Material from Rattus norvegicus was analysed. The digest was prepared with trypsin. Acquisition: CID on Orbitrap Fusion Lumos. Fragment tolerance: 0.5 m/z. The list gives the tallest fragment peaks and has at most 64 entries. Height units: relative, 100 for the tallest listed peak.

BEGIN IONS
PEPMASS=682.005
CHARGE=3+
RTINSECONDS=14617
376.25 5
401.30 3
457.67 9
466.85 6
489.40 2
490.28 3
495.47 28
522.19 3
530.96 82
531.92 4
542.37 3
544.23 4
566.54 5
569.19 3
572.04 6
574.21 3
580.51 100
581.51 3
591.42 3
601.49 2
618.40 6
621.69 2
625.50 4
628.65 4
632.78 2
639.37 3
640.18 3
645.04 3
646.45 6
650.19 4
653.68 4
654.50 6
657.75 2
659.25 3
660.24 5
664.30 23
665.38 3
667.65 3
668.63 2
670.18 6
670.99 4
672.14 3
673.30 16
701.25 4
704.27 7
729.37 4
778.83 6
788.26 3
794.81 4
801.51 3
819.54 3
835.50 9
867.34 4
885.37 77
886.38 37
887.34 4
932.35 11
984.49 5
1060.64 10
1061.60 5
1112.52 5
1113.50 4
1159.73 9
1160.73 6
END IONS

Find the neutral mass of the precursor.
2042.993 Da, where the mass equals 3 times (m/z − 1.00728).

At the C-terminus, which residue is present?
It is tyrosine (Y).

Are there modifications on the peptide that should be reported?
Yes. To be listed: a TMT 6/10/11-plex tag on the N-terminus and carbamidomethylation on C15.

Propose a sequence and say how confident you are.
{"(tmt)-FLQNSLGAVPSPFDC(cam)Y": "99%"}

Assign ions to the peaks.
580.51 is b9²⁺, 530.96 is b8²⁺, 885.37 is y7, 886.38 is y7 M+1, 495.47 is b7²⁺, 932.35 is b15²⁺, 1060.64 is b8, 1159.73 is b9, 618.40 is b3, 1160.73 is b9 M+1, 1112.52 is y10, 1061.60 is b8 M+1, 984.49 is y8, 867.34 is y7-H2O, 701.25 is y5, 1113.50 is y10 M+1, 819.54 is b5, 490.28 is b2, 788.26 is y6, 801.51 is b5-H2O